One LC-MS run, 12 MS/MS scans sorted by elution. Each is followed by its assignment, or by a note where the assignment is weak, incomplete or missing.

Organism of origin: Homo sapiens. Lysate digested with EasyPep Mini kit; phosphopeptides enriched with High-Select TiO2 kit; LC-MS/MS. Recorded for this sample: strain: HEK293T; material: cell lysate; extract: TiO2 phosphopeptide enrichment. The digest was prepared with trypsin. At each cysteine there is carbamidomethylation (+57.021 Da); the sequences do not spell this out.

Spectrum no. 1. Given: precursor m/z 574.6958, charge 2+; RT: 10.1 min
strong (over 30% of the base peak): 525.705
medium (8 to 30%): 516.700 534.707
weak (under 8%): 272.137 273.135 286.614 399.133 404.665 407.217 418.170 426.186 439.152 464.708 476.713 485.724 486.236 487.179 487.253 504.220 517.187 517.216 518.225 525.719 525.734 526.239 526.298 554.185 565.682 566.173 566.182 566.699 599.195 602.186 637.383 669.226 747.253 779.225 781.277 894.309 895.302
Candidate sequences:
#1 RDYS[+79.9663]Y[+79.9663]ER | 95%
Mass error: +2.9 ppm | Explained intensity: 50% | Measured neutral mass: 1147.377 Da
Peak identities:
272.137	b2
602.186	b4
894.309	y6-H3PO4
418.170	b3-NH3
504.220	b4-H3PO4
747.253	b5-H3PO4
525.705	precursor-H3PO4^2
565.682	precursor-H2O^2
566.182	precursor-NH3^2

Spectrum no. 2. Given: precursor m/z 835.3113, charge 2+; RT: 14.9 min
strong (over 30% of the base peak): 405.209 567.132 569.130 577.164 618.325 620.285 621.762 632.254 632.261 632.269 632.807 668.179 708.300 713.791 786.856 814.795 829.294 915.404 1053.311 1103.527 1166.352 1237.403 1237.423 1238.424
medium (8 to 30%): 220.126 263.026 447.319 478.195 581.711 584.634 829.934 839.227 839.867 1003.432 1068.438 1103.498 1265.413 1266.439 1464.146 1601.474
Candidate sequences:
#1 Y[+79.9663]YCTSCHNVTER | 99%
Mass error: +1.1 ppm | Explained intensity: 39% | Measured neutral mass: 1668.608 Da
Peak identities:
405.209	y3
618.325	y5
915.404	y7
1103.498	y9
632.261	y10^2
713.791	y11^2
567.132	b3
668.179	b4
1166.352	b8
1265.413	b9
1237.423	a9
1238.424	a9 M+1

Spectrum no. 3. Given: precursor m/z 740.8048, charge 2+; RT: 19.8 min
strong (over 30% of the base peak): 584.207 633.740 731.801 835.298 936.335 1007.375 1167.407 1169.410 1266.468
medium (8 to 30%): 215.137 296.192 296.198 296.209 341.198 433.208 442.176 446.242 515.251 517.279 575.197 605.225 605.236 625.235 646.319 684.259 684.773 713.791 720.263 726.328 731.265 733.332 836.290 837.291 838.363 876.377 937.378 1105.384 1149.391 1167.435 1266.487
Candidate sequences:
#1 ITVCATDDSY[+79.9663]QK | 99%
Mass error: -0.2 ppm | Explained intensity: 68% | Measured neutral mass: 1479.595 Da
Peak identities:
605.236	y4
720.263	y5
835.298	y6
936.335	y7
1007.375	y8
1167.407	y9
584.207	y9^2
1266.468	y10
633.740	y10^2
684.259	y11^2
215.137	b2
646.319	b6
876.377	b8
1149.391	y9-H2O
575.197	y9-H2O^2
625.235	y10-NH3^2
296.198	b3-H2O
731.801	precursor-H2O^2

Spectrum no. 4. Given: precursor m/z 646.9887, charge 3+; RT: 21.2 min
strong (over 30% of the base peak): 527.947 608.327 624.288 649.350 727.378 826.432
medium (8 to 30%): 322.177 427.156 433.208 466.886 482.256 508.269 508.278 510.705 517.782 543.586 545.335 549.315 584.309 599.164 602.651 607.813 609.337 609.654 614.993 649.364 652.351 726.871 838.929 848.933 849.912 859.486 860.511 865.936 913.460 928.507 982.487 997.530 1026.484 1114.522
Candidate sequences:
#1 LEKPETQSS[+79.9663]PITVQSSK | 90%
Mass error: +4.9 ppm | Explained intensity: 18% | Measured neutral mass: 1937.944 Da
Peak identities:
649.350	y6
859.486	y8
1026.484	y9
826.432	b7
913.460	b8
928.507	y9-H3PO4
508.278	y10-H3PO4^2
982.487	b9-H3PO4

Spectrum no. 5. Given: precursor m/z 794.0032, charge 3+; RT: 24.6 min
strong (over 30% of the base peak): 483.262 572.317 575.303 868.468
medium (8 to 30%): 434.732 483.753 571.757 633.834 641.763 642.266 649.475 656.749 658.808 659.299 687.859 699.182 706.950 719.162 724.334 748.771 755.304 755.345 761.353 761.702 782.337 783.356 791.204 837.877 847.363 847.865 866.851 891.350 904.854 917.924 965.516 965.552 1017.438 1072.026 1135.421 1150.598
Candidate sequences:
#1 EHYPVSS[+79.9663]PSS[+79.9663]PSPPAQPGGVSR | 30%
#2 EHY[+79.9663]PVSS[+79.9663]PSSPSPPAQPGGVSR | 15%
#3 EHYPVS[+79.9663]SPSS[+79.9663]PSPPAQPGGVSR | 10%
#4 EHY[+79.9663]PVSSPSS[+79.9663]PSPPAQPGGVSR | 5%
These differ only in where the modification sits.
Measured neutral mass: 2378.988 Da
Peak identities under the best match:
572.317	y6
868.468	y9
434.732	y9^2
965.516	y10
483.262	y10^2
575.303	y12^2
658.808	y13^2
904.854	b16^2
782.337	b7-H3PO4
761.353	precursor-H3PO4^3

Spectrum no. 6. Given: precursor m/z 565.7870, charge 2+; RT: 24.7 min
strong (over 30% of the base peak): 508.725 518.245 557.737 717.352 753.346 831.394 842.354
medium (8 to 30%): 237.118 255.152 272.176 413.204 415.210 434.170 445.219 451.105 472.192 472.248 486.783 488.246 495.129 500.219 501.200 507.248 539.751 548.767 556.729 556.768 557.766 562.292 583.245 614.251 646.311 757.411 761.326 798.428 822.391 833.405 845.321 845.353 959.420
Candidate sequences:
#1 WINATDPSAR | 90%
Mass error: +6.9 ppm | Explained intensity: 18% | Measured neutral mass: 1129.559 Da
Peak identities:
646.311	y6
717.352	y7
831.394	y8
272.176	a2
556.768	precursor-H2O^2

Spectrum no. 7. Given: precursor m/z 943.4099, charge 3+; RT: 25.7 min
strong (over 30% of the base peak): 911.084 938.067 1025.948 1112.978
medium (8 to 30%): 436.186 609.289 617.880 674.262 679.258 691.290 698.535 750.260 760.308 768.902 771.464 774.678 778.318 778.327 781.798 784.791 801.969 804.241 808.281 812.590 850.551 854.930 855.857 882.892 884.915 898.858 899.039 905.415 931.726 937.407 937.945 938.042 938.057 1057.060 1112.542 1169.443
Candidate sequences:
#1 VDSSTNSSPSPQQSESLS[+79.9663]PAHTSDFR | 30%
#2 VDSSTNSSPSPQQSESLSPAHTS[+79.9663]DFR | 20%
#3 VDSSTNSSPSPQQSESLSPAHT[+79.9663]SDFR | 5%
These differ only in where the modification sits.
Measured neutral mass: 2827.208 Da
Peak identities under the best match:
1025.948	y18^2
1112.978	y20^2
691.290	b7
778.318	b8
1112.542	y10-H3PO4
884.915	y16-H3PO4^2
674.262	b7-NH3
760.308	b8-H2O
937.407	precursor-H2O^3

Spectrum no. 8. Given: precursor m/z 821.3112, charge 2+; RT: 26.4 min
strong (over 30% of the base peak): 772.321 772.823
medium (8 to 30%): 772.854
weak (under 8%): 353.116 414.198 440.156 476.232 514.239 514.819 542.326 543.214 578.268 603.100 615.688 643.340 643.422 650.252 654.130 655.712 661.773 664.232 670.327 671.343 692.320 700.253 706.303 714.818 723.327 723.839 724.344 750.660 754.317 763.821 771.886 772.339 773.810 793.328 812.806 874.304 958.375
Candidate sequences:
#1 KGSS[+79.9663]TDIS[+79.9663]EDWEK | 30%
#2 KGS[+79.9663]STDIS[+79.9663]EDWEK | 25%
#3 KGSST[+79.9663]DIS[+79.9663]EDWEK | 15%
#4 KGSS[+79.9663]T[+79.9663]DISEDWEK | 10%
These differ only in where the modification sits.
Measured neutral mass: 1640.608 Da
Peak identities under the best match:
706.303	y5
440.156	b4
671.343	b7-H3PO4
772.321	precursor-H3PO4^2
812.806	precursor-NH3^2
772.823	precursor-H3PO4^2 M+1

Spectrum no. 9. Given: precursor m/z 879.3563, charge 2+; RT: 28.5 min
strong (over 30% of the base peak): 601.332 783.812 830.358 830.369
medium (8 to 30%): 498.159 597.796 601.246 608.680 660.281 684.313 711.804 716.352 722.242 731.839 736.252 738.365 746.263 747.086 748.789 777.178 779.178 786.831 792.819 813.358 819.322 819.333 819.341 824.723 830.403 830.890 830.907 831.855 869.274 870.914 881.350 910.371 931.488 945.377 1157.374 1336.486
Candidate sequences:
#1 SKS[+79.9663]DSY[+79.9663]TLDPDTLR | 10%
#2 S[+79.9663]KSDSY[+79.9663]TLDPDTLR | 10%
#3 SKSDS[+79.9663]Y[+79.9663]TLDPDTLR | 10%
#4 S[+79.9663]KSDS[+79.9663]YTLDPDTLR | 5%
These differ only in where the modification sits.
Measured neutral mass: 1756.698 Da
Peak identities under the best match:
601.332	y5
716.352	y6
498.159	b4
1157.374	b9
830.369	precursor-H3PO4^2

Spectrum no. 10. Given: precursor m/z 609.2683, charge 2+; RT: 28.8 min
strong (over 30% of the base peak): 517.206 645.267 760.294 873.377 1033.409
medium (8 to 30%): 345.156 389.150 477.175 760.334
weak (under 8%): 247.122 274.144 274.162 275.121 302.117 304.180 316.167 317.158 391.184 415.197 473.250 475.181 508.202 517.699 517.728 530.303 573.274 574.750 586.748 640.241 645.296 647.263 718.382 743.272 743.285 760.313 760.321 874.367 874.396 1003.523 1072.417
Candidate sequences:
#1 AICIDPAY[+79.9663]SK | 99%
Mass error: +1.7 ppm | Explained intensity: 70% | Measured neutral mass: 1216.522 Da
Peak identities:
477.175	y3
645.267	y5
760.294	y6
873.377	y7
1033.409	y8
517.206	y8^2
345.156	b3
573.274	b5
743.272	y6-NH3
508.202	y8-H2O^2
389.150	int(CID)

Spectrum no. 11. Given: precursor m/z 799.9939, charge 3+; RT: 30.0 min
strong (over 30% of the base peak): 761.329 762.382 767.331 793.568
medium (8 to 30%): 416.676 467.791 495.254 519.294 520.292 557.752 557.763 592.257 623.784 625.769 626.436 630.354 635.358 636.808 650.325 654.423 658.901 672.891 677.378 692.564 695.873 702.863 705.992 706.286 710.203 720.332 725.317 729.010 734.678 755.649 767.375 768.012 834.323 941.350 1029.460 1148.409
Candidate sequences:
#1 QDKPM[+15.9949]DTS[+79.9663]VLS[+79.9663]EEGGEPFQK | 45%
#2 QDKPM[+15.9949]DT[+79.9663]SVLS[+79.9663]EEGGEPFQK | 10%
These differ only in where the modification sits.
Measured neutral mass: 2396.960 Da
Peak identities under the best match:
519.294	y4
762.382	y7
834.323	y14^2
416.676	b7^2
767.331	precursor-H3PO4^3

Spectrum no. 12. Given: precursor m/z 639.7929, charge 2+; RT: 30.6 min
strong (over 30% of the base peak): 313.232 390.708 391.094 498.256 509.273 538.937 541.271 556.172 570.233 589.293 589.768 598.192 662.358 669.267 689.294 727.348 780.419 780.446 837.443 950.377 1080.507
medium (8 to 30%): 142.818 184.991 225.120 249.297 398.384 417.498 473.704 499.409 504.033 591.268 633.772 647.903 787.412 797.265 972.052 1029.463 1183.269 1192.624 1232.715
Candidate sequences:
#1 T[+79.9663]PYGASIFQSK | 70%
#2 TPY[+79.9663]GASIFQSK | 15%
These differ only in where the modification sits.
Measured neutral mass: 1277.571 Da
Peak identities under the best match:
509.273	y4
780.419	y7
837.443	y8